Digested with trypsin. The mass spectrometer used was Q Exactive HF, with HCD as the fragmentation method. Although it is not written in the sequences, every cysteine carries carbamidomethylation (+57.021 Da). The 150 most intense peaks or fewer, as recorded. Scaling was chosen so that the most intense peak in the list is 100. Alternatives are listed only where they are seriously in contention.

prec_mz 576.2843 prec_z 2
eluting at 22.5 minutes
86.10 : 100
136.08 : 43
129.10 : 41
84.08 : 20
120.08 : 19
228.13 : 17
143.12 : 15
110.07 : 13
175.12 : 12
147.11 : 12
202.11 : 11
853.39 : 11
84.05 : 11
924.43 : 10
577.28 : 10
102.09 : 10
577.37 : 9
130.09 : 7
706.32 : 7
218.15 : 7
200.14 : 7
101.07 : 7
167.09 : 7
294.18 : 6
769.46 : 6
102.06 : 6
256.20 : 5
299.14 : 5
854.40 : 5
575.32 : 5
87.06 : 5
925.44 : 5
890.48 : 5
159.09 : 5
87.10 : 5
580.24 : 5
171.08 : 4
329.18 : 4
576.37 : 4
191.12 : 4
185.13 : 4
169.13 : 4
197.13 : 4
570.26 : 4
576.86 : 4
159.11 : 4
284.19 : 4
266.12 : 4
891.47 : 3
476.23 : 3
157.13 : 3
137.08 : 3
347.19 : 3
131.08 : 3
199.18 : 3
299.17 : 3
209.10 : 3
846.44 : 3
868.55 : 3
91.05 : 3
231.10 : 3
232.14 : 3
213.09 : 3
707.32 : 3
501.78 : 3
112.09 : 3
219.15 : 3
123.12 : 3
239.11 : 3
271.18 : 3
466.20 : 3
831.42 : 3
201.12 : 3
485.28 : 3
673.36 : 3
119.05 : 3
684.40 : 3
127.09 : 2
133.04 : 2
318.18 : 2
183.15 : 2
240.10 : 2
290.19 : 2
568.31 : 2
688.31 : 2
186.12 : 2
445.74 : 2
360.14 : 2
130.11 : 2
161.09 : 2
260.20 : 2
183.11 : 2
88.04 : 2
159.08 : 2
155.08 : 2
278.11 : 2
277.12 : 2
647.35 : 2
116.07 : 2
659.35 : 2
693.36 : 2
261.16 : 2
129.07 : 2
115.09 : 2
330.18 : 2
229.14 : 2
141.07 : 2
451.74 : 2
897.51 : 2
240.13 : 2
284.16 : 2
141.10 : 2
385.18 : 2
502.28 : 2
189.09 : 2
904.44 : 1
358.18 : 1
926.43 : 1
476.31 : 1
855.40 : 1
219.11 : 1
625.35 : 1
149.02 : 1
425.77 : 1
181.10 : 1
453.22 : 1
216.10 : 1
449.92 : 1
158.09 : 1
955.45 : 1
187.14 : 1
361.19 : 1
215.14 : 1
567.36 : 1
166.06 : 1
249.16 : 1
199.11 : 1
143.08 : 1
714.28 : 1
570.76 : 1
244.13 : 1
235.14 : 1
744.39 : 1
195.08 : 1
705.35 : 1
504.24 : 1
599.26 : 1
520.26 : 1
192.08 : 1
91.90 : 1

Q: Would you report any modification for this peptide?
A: None.

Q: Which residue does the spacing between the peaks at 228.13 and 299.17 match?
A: They sit 71.04 apart, and that matches alanine (A) (residue mass 71.04).

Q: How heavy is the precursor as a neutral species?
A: It is 1150.554 Da, since (m/z − 1.00728) × 2 gives that value.

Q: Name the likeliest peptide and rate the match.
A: {"GGIAFETEEAK": 0.99}

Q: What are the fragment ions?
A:
84.05,Imm-E-H2O
84.08,Imm-K-NH3
86.10,Imm-L/I
87.06,a2
87.10,Imm-L/I M+1
102.06,Imm-E
120.08,Imm-F
129.10,y1-H2O
130.09,y1-NH3
130.11,y1-H2O M+1
147.11,y1
200.14,a3
201.12,y2-NH3
218.15,y2
228.13,b3
229.14,b3 M+1
271.18,a4
299.17,b4
329.18,y3-H2O
347.19,y3
360.14,internal ETE
476.23,y4
688.31,y6-H2O
706.32,y6
853.39,y7
854.40,y7 M+1
855.40,y7 M+2
924.43,y8
925.44,y8 M+1
926.43,y8 M+2

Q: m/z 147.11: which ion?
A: The peak at m/z 147.11 comes from y1, that is, the last residue (K), charge 1+.

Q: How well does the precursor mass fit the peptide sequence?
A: Error +3.0 ppm vs. calculated m/z 576.2826.

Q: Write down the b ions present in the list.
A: b3 and b4.